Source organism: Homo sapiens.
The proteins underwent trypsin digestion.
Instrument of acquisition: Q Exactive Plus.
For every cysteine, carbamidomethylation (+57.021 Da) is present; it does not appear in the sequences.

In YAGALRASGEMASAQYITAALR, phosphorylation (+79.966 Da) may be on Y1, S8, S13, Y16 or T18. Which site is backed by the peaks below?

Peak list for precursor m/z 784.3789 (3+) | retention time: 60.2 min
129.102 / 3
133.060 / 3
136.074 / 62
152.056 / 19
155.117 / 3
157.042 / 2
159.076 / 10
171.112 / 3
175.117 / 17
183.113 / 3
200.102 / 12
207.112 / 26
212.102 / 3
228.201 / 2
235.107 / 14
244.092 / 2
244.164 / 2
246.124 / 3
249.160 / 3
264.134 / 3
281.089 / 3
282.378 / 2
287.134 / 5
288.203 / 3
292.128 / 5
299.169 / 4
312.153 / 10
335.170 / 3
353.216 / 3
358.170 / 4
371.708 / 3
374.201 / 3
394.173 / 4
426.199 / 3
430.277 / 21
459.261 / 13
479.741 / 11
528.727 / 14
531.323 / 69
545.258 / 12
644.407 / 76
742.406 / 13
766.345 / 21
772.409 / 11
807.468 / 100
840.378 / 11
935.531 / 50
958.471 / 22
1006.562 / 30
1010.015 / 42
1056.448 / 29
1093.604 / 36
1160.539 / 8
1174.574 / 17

The modified site is S8, giving YAGALRAS(+79.97)GEMASAQYITAALR. Evidence: b10^2 at 528.727, b10 at 1056.448 and y10 at 1093.604. Fits S8. Does not fit S13. Putting the modification on S8 matches b2 at 235.107 and b3 at 292.128; putting it on Y1 does not. Placement on S8 fits y7 at 807.468, y8 at 935.531 and y10 at 1093.604; placement on Y16 does not.

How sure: 0.99
Peaks accounted for: 136.074 is Y immonium | 159.076 is internal AS | 175.117 is y1 | 200.102 is internal AQ | 207.112 is a2 | 235.107 is b2 | 264.134 is a3 | 287.134 is internal SAQ | 288.203 is y2 | 292.128 is b3 | 358.170 is internal ASAQ | 430.277 is y4 | 459.261 is y8-H2O^2 | 479.741 is b10-H3PO4^2 | 528.727 is b10^2 | 531.323 is y5 | 545.258 is b11-H3PO4^2 | 644.407 is y6 | 772.409 is b8-H3PO4 | 807.468 is y7 | 935.531 is y8 | 958.471 is b10-H3PO4 | 1006.562 is y9 | 1010.015 is y20-H3PO4^2 | 1056.448 is b10 | 1093.604 is y10 | 1160.539 is b12-H3PO4